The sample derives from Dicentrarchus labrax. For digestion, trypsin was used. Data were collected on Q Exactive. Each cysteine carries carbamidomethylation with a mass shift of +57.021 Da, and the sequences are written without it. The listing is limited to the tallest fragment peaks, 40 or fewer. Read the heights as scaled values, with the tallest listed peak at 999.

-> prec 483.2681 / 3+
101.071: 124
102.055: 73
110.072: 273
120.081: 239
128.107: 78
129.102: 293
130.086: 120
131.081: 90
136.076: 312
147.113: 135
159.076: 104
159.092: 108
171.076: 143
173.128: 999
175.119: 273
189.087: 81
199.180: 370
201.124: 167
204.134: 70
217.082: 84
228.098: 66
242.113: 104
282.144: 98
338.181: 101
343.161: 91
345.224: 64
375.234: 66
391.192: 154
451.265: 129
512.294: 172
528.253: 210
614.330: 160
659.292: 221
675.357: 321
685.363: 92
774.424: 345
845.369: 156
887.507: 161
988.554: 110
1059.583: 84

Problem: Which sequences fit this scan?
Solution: TVTSATIVYHLSR (very strong, 99%)

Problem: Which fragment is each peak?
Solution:
173.128	a2
774.424	y6
675.357	y5
136.076	immonium Y
110.072	immonium H
175.119	y1
512.294	y4
201.124	b2
887.507	y7
171.076	TS-H2O internal
988.554	y8
159.076	SA internal
338.181	y5++
131.081	SA-CO internal
1059.583	y9
189.087	TS internal
375.234	y3

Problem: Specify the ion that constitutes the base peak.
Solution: The ion a2 gives the peak at m/z 173.128; it corresponds to the first 2 residues (TV), charge 1+, minus CO.